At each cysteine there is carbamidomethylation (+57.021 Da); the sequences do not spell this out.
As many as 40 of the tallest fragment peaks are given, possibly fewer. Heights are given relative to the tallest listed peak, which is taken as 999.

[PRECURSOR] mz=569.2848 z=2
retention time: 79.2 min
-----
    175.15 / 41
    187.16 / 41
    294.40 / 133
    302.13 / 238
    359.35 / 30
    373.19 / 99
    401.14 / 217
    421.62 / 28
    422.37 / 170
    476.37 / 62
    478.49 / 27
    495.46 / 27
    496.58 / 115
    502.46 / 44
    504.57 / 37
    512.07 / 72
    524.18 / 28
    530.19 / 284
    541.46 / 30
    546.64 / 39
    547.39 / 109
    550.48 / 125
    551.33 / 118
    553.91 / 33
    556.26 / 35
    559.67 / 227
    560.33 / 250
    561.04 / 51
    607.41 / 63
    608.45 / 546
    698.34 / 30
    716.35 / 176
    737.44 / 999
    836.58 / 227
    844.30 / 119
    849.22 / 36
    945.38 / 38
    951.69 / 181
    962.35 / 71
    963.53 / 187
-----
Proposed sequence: DADVEWQLR(+6)
Confidence: high
Modifications: a heavy SILAC label on R9; Elemental formula: C43[13C]6H74N14O17; Calculated monoisotopic mass: 1136.5558 Da; Backbone bonds with an ion: 6 of 8; Precursor neutral mass: 1136.555 Da
Interpreted peaks:
m/z 187.16: b(2)
m/z 294.40: y(2)
m/z 302.13: b(3)
m/z 373.19: a(4)
m/z 401.14: b(4)
m/z 422.37: y(3)
m/z 476.37: y(7)^2+
m/z 530.19: b(5)
m/z 560.33: parent-H2O^2+
m/z 608.45: y(4)
m/z 698.34: b(6)-H2O
m/z 716.35: b(6)
m/z 737.44: y(5)
m/z 836.58: y(6)
m/z 844.30: b(7)
m/z 951.69: y(7)

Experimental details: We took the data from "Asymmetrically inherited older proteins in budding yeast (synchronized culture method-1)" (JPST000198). Species sampled: Saccharomyces cerevisiae. Alpha-factor G1 arrest, one synchronized cycle with stable isotope amino acid pulse labelling of new proteins, separation of mother and daughter cells, protein fractionation into up to 24 fractions, LC-MS/MS on LTQ Orbitrap. Sample details: material: daughter cells; treatment: alpha-factor synchronization; time: one cell cycle after G1 release; fraction: fraction 1. The sample was digested using trypsin. The mass spectrometer was LTQ Orbitrap. The fragment scans are low resolution (about ±0.5 m/z).